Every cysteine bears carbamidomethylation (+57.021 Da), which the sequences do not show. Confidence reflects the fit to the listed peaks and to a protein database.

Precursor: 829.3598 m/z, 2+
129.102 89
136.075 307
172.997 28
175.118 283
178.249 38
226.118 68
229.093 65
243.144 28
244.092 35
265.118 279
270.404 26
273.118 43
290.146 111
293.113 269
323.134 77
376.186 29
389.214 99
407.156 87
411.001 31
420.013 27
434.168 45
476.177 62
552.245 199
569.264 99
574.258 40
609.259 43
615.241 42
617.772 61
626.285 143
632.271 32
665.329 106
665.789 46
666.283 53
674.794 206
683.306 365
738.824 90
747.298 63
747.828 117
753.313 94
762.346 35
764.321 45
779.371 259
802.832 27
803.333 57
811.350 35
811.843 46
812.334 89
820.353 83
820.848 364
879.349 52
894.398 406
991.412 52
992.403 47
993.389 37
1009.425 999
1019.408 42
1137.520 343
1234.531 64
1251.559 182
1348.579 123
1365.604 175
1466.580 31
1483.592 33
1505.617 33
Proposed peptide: YENNKDDNIM(diox)VDR
Match confidence: probable
Cleavages seen: 12 of 12
Precursor neutral mass: 1656.705 Da
Residues the ladder does not order: none
Fragment assignments: 136.08 imm(Y), 175.12 y1, 229.09 NN internal, 243.14 NK internal, 244.09 EN internal, 265.12 a2, 273.12 y2-NH3, 290.15 y2, 293.11 b2, 389.21 y3, 407.16 b3, 552.25 y4, 569.26 y9^2, 617.77 y10-NH3^2, 626.29 y10^2, 632.27 b5-NH3, 665.33 y5, 674.79 y11-NH3^2, 683.31 y11^2, 738.82 y12-H2O^2, 747.30 b6-NH3, 747.83 y12^2, 762.35 y6-NH3, 764.32 b6, 779.37 y6, 820.35 precursor-H2O^2, 820.85 precursor-NH3^2, 879.35 b7, 894.40 y7, 991.41 y8-H2O, 992.40 y8-NH3, 993.39 b8, 1009.43 y8, 1137.52 y9, 1234.53 y10-NH3, 1251.56 y10, 1348.58 y11-NH3, 1365.60 y11, 1466.58 b12-NH3, 1483.59 b12

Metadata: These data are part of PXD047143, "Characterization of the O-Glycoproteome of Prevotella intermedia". Organism(s): Prevotella intermedia ATCC 25611 = DSM 20706. Conditions of this sample: strain: ATCC 25611. The protease here was trypsin. The peptides were measured on Orbitrap Fusion Lumos.